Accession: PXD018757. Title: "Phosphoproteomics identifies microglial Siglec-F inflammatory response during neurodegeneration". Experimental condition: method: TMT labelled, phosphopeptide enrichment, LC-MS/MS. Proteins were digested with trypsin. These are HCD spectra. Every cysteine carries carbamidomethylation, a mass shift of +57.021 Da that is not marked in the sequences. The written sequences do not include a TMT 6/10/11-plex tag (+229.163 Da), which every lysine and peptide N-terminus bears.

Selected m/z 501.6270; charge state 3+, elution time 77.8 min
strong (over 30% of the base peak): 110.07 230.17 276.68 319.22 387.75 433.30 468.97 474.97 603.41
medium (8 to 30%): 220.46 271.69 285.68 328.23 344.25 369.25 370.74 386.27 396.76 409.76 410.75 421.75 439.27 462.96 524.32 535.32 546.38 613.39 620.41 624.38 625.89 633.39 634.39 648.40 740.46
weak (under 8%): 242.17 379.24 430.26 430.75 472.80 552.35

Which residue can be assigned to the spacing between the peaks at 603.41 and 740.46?
Subtraction gives 137.05, which matches the residue mass of histidine (H) (137.06).

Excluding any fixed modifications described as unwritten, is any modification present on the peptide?
Yes, modified as follows: phosphorylation on S3.

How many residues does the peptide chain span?
The peptide is 9 residues long.

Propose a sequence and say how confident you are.
RPS[Phospho]LHGLGK 99%

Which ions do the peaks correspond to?
433.30 = y2, 546.38 = y3, 603.41 = y4, 740.46 = y5, 370.74 = y5++, 386.27 = b1, 242.17 = b2++, 552.35 = b3-H3PO4, 276.68 = b3-H3PO4++, 430.26 = b6-H3PO4++, 468.97 = precursor-H3PO4+++, 110.07 = Imm-H, 230.17 = intact tag

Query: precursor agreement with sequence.
Calculated m/z 501.6251 implies an error of +3.7 ppm.

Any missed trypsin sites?
Count: 0.